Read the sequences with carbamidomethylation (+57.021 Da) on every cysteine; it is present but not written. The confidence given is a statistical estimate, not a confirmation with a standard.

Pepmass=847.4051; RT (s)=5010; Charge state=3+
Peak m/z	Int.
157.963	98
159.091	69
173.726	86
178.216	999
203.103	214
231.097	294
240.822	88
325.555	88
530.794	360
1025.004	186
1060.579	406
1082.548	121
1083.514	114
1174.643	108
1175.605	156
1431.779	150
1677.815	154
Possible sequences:
- TEFDQEIDMGSLNPGK(gg)QLFEK (0.60)
- TEFDQEIDMGSLNPGKQLFEK(gg) (0.30)
The doubt is over which residue is modified.
From protein: Hexokinase-2 (HK2, P52789)
Labelled peaks (first sequence):
y8: 1060.579
y8^2+: 530.794
y9: 1174.643
y12: 1431.779
y14: 1677.815
b2: 231.097
a2: 203.103

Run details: Source species: Homo sapiens. Sample details: strain: HEK293T; material: cells; extract: K-ε-GG ubiquitin remnant peptide enrichment. The digest was prepared with trypsin. Fragmentation: HCD; instrument: Orbitrap Fusion Lumos.